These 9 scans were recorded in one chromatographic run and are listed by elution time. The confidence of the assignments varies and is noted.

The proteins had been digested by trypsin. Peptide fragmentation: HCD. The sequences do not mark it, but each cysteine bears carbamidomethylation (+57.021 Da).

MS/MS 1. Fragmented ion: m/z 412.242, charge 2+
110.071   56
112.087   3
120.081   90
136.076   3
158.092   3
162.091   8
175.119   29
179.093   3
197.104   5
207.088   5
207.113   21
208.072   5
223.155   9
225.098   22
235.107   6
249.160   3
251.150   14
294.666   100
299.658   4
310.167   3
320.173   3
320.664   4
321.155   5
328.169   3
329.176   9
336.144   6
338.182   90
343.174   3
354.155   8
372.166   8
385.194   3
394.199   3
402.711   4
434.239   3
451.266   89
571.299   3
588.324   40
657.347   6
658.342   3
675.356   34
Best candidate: HISLPTR 30%
Fragment annotation: 175.119 = y1; 251.150 = b2; 338.182 = b3; 451.266 = b4; 158.092 = y1-NH3; 320.173 = b3-H2O; 223.155 = a2; 110.071 = immonium H; 112.087 = immonium R-NH3

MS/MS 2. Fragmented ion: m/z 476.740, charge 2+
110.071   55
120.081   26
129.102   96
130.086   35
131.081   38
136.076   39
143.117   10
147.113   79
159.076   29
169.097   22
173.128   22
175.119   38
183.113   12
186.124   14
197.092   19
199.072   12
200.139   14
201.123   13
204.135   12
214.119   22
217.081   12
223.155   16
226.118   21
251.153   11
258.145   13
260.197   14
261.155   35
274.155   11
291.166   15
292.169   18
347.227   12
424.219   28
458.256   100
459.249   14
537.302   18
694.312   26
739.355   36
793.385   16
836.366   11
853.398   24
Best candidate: VNSDLYNK 95%
Matched intensity: 43%; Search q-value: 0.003
Fragment annotation: 147.113 = y1; 261.155 = y2; 424.219 = y3; 537.302 = y4; 739.355 = y6; 853.398 = y7; 214.119 = b2; 129.102 = y1-H2O; 130.086 = y1-NH3; 836.366 = y7-NH3; 197.092 = b2-NH3; 186.124 = a2; 136.076 = immonium Y

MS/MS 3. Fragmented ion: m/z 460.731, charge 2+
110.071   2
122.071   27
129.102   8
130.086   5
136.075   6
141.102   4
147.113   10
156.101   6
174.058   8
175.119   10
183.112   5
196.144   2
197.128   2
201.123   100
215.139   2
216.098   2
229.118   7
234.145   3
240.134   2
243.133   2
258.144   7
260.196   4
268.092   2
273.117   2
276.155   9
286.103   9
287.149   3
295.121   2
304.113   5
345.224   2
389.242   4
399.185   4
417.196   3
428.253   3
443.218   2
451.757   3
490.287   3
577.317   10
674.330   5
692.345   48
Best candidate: DIDSTLEK 98%
Matched intensity: 70%; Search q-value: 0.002
Fragment annotation: 147.113 = y1; 276.155 = y2; 389.242 = y3; 490.287 = y4; 577.317 = y5; 692.345 = y6; 229.118 = b2; 129.102 = y1-H2O; 130.086 = y1-NH3; 258.144 = y2-H2O; 674.330 = y6-H2O; 201.123 = a2; 197.128 = TL-H2O internal; 215.139 = TL internal; 243.133 = LE internal; 286.103 = DST-H2O internal; 304.113 = DST internal; 417.196 = IDST internal

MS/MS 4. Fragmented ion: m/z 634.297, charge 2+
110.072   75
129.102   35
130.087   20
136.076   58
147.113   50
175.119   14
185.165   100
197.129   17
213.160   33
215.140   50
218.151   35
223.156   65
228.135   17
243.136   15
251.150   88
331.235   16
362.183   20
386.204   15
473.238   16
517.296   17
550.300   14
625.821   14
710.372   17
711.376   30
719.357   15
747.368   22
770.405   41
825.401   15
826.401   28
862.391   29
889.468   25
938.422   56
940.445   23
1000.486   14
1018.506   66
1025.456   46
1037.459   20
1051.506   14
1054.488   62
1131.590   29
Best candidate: EIYDNESELR 75%
Fragment annotation: 175.119 = y1; 747.368 = y6; 862.391 = y7; 1025.456 = y8; 243.136 = b2; 215.140 = a2; 136.076 = immonium Y

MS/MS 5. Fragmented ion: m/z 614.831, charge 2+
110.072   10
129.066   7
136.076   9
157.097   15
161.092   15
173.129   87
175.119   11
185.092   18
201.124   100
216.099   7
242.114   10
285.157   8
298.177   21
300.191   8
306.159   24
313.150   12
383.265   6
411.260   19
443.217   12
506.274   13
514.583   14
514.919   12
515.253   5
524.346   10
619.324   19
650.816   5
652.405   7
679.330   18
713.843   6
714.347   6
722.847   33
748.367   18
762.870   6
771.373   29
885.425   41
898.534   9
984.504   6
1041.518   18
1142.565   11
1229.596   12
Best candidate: no peptide assigned

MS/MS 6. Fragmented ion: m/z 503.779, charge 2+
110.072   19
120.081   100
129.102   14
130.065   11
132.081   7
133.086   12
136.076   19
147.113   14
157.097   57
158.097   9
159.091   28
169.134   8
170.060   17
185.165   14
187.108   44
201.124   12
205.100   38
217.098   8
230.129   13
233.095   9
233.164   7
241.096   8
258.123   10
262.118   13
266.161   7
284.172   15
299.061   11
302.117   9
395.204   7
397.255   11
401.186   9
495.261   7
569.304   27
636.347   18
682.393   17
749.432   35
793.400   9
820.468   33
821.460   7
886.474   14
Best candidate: none found

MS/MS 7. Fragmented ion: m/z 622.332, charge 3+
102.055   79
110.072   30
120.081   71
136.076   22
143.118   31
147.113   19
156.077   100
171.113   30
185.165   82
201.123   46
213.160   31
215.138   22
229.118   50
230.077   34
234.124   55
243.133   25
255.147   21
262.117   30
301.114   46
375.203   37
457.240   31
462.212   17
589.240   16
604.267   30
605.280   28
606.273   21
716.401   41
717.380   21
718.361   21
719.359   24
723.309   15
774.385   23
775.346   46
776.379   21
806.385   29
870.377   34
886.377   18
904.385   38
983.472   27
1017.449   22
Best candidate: TPTDIHEEIIPLLMDK 45%
Fragment annotation: 147.113 = y1; 716.401 = y6; 462.212 = b8++; 717.380 = y12-NH3++; 171.113 = a2; 102.055 = immonium E; 110.072 = immonium H

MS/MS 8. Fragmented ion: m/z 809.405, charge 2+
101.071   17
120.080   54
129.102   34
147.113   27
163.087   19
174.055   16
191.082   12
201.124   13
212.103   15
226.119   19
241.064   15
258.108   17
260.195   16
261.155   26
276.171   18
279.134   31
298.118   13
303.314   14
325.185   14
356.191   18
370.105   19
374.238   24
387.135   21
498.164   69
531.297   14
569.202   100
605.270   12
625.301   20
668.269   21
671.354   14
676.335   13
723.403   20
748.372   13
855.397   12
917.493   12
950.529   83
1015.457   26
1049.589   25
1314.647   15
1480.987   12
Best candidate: no reliable match

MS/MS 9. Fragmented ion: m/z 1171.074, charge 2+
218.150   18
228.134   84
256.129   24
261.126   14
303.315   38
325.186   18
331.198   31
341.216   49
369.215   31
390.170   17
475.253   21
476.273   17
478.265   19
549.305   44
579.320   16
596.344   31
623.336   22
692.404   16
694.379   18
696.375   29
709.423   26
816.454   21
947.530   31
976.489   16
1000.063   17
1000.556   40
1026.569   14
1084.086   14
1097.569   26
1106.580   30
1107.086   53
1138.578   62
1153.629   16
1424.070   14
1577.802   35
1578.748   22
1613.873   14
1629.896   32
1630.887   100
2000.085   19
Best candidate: not identified